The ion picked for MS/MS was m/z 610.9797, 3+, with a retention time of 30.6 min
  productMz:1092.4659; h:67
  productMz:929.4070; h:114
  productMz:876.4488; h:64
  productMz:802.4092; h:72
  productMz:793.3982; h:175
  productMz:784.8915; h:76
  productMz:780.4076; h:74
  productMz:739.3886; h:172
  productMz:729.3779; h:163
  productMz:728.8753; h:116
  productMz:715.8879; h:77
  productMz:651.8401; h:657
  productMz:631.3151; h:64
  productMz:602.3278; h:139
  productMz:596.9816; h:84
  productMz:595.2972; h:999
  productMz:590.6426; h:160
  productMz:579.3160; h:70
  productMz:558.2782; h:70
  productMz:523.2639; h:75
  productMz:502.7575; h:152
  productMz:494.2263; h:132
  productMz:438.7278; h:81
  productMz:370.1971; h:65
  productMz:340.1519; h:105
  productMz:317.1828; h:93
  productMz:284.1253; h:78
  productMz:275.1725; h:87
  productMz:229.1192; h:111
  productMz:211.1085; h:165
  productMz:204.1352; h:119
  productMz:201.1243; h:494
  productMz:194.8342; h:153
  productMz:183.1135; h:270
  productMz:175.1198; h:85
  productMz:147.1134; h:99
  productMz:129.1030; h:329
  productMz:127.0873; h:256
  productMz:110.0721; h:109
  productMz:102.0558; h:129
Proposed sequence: [+43.0058]-EVEKLGQGAHHAAGQAGK, highly likely, 95%
Mods: carbamylation on the N-terminus
Calculated monoisotopic mass: 1829.9133 Da
Share of listed intensity explained: 64%
Bond coverage: 11 of 17
Protein match: Suprabasin (SBSN, Q6UWP8)
Protein positions: 508-525
Species: Homo sapiens
Precursor neutral mass: 1829.917 Da
Residues the ladder does not order: E1-V2, G6-Q7, G8-A9, A12-Q15
Peaks accounted for: 102.06 (imm. E); 110.07 (imm. H); 129.10 (y1-H2O); 147.11 (y1); 201.12 (int(VE-CO)); 204.14 (y2); 211.11 (int(VE-H2O)); 229.12 (int(VE)); 275.17 (y3); 370.20 (y8²⁺); 438.73 (y9²⁺); 502.76 (y11²⁺); 558.28 (y12-NH3²⁺); 595.30 (y13²⁺); 602.33 (y7); 651.84 (y14²⁺); 715.89 (y15²⁺); 739.39 (y8); 780.41 (y16²⁺); 876.45 (y9)

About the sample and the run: Sample species: Homo sapiens. The digestion used trypsin. Note that fragmentation was by HCD.